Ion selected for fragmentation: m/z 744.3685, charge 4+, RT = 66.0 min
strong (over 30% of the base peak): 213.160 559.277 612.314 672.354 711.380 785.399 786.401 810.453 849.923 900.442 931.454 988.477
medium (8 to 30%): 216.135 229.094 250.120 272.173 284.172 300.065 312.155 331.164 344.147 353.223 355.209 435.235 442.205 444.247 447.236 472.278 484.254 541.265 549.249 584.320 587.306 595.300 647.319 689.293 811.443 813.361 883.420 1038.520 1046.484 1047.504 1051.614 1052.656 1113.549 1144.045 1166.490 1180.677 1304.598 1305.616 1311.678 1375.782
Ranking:
- SKDLDINNVNYEEEMEKIVVQEAHK (secure, 99%)
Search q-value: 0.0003; Protein: Rhoptry neck protein 3 (PF3D7_1252100, Q8I4R5); Taxon: Plasmodium falciparum; Residues whose order the peaks leave open: S1-K2, E13-M15, K17-I18, H24-K25
Peaks accounted for:
284.172,y2
355.209,y3
484.254,y4
612.314,y5
711.380,y6
810.453,y7
1051.614,y9
1180.677,y10
785.399,y13^2
849.923,y14^2
931.454,y15^2
988.477,y16^2
216.135,b2
331.164,b3
444.247,b4
559.277,b5
672.354,b6
786.401,b7
900.442,b8
1113.549,b10
541.265,b5-H2O
883.420,b8-NH3
442.205,b8-NH3^2
213.160,int(IV)
229.094,int(NN)
344.147,int(DLD)

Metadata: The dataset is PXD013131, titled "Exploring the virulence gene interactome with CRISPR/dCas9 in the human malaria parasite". Source organism: Plasmodium falciparum 3D7. The study identifies proteins associated with var virulence gene regulatory elements in Plasmodium falciparum by targeting a tagged, catalytically inactive Cas9 to var promoters or introns, cross-linking, and immunoprecipitating chromatin for label-free proteomics. A non-targeted dCas9 strain served as background control, with replicate immunoprecipitations per strain. Sample details: strain: 3D7. The peptides come from proteins digested with trypsin. Spectra were recorded on Q Exactive HF-X using HCD fragmentation.